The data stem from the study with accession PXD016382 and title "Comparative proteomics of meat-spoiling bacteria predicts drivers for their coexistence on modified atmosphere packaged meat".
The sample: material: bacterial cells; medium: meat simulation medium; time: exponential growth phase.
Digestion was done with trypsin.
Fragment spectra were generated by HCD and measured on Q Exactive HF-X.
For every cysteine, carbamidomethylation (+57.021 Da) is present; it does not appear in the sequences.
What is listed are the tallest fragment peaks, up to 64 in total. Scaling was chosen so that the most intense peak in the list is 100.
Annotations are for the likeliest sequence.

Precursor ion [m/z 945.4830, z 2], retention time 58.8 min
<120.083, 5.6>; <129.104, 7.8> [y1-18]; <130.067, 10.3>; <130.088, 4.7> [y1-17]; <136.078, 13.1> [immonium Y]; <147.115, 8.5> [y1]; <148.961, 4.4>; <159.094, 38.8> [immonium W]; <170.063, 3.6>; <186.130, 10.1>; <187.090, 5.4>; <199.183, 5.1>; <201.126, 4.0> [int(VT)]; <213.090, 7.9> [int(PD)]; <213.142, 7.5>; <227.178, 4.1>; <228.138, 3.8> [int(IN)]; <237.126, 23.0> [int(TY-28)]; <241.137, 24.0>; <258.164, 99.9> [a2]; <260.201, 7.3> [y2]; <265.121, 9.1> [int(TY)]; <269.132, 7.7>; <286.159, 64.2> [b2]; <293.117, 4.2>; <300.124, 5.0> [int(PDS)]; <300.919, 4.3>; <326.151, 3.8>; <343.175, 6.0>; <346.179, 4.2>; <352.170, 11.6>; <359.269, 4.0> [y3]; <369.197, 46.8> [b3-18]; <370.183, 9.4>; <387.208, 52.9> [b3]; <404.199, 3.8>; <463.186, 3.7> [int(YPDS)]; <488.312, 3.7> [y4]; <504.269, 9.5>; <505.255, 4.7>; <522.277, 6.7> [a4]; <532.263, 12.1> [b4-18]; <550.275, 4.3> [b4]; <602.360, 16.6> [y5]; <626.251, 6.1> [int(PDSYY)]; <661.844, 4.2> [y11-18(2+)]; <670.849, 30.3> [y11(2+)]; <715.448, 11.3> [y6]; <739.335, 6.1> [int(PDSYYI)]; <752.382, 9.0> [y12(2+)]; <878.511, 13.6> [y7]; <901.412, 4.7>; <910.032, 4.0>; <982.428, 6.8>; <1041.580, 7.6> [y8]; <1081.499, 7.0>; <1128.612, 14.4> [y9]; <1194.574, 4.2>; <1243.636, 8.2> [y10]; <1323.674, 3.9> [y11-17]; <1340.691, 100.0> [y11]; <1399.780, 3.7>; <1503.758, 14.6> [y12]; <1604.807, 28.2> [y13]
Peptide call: WVTYPDSYYINEVLK (0.99)
Modifications: none; Elemental formula: C91H128N18O26; Mass error: +14.1 ppm; Share of listed intensity explained: 80%; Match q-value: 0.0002; Order not fixed by the main ion series: W1-V2